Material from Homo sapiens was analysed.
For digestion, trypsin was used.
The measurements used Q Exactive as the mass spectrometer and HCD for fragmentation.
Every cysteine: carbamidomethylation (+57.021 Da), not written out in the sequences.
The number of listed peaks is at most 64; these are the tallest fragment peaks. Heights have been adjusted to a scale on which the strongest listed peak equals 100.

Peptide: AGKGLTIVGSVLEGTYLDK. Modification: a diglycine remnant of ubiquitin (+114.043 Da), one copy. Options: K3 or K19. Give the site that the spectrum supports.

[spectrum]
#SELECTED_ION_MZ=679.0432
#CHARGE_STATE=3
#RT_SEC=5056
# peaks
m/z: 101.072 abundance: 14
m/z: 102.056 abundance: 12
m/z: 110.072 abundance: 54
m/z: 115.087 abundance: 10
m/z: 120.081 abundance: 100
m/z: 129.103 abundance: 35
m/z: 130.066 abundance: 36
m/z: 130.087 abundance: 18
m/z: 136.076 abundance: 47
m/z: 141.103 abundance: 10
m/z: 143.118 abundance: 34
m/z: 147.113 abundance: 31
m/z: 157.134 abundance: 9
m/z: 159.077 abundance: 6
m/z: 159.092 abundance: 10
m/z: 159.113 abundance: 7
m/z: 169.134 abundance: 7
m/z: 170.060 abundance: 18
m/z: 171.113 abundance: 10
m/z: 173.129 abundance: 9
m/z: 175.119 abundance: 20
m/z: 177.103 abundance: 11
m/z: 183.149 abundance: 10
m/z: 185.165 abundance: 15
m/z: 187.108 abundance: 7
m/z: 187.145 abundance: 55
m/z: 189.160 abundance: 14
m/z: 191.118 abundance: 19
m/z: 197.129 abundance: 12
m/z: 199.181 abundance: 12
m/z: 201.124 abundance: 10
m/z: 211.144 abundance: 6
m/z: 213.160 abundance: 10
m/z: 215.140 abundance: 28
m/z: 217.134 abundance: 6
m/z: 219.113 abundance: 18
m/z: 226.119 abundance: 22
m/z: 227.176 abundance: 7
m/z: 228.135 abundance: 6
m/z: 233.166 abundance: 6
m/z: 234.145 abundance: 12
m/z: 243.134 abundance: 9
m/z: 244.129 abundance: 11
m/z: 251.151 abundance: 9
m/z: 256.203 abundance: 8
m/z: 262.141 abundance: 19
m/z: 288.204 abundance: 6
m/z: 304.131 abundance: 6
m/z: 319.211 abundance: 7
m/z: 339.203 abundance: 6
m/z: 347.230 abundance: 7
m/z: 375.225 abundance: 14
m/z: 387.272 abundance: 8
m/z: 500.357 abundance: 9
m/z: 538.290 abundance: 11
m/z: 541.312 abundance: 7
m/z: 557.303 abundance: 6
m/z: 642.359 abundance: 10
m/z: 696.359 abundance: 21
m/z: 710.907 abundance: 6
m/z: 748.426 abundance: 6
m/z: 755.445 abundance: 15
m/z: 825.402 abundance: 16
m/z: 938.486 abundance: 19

The modification resides on K3; written in full, AGK[+114.0429]GLTIVGSVLEGTYLDK. y1 at 147.113, y6 at 696.359 and y8 at 938.486: consistent with K3, not with K19.

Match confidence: very high, 99%
Identified fragments:
101.07,a2
102.06,E immonium
129.10,y1-H2O
130.09,y1-NH3
136.08,Y immonium
147.11,y1
177.10,b3-H2O++
244.13,y2-H2O
262.14,y2
375.23,y3
538.29,y4
541.31,b5
642.36,b6
696.36,y6
755.45,b7
825.40,y7
938.49,y8